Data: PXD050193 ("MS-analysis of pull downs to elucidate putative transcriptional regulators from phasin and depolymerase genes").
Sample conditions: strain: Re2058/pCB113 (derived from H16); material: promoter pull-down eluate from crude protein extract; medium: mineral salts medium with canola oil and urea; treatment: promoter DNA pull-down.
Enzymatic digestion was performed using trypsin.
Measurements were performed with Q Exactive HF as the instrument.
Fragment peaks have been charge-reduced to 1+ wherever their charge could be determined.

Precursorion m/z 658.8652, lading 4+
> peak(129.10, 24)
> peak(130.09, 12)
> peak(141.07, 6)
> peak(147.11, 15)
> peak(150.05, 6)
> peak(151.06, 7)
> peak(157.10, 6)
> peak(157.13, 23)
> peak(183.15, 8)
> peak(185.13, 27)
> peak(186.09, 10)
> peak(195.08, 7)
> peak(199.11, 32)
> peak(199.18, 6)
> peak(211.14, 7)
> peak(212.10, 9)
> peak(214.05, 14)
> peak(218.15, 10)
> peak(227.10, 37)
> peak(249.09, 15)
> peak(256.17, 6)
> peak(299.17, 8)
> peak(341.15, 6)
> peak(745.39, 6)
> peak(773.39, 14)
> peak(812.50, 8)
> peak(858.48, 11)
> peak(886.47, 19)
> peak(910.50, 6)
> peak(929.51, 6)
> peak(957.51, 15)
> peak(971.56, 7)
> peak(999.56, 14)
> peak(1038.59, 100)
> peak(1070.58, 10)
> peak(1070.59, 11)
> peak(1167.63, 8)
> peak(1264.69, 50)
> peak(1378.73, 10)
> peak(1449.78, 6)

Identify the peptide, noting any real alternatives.
TM(+15.99)ADKPIILALANPEPEIRPEVAK
Conf.: 0.99
Lower-ranked matches: none

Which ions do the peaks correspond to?
129.10 → y1-18
130.09 → y1-17
147.11 → y1
157.13 → int. LA-28
183.15 → int. PI-28
185.13 → int. LA
186.09 → int. AN
199.11 → int. PE-28
211.14 → int. PI
212.10 → int. NP
218.15 → y2
227.10 → int. PE
249.09 → b2
256.17 → int. ALA
299.17 → int. LAN
341.15 → int. NPE
745.39 → a7
773.39 → b7
812.50 → y7
858.48 → a8
886.47 → b8
971.56 → a9
999.56 → b9
1038.59 → y9
1070.59 → b10
1167.63 → y10
1264.69 → y11
1378.73 → y12
1449.78 → y13

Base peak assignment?
Peak at m/z 1038.59, assigned y9: the last 9 residues (PEIRPEVAK), charge 1+.

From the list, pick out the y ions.
y1, y2, y7, y9, y10, y11, y12 and y13.

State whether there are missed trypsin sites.
Zero.

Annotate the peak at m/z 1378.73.
The ion y12 accounts for m/z 1378.73: the last 12 residues (NPEPEIRPEVAK), charge 1+.